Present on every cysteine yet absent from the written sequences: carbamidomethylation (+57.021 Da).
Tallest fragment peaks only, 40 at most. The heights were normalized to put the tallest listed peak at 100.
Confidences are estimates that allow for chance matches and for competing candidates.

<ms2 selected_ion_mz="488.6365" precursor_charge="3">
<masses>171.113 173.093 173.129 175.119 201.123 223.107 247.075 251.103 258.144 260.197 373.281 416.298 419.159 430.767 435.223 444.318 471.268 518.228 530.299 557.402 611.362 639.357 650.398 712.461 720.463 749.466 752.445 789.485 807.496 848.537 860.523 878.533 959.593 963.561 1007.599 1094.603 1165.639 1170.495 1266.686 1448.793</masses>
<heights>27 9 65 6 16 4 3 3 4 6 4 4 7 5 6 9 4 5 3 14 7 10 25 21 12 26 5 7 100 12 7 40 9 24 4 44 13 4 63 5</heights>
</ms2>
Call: SLRNPALPLLELK
Probability correct: 90%
Modified residues: none
Error: +0.4 ppm
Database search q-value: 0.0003
From protein: Acetyl-CoA carboxylase (NEMVEDRAFT_v1g20079, A7RXZ3)
Position in protein: 790-802
Neutral mass: 1462.888 Da
Interpreted peaks:
* 173.129 = a2
* 201.123 = b2
* 260.197 = y2
* 471.268 = b4
* 611.362 = a6
* 639.357 = b6
* 650.398 = b12-H2O^2
* 712.461 = y6
* 752.445 = b7

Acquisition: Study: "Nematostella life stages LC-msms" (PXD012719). Sample: Nematostella vectensis. Proteins were subjected to digestion with trypsin. Instrument of acquisition: Q Exactive. Peaks come from MaxQuant's processed lists, in which most multiply charged fragments are given as 1+.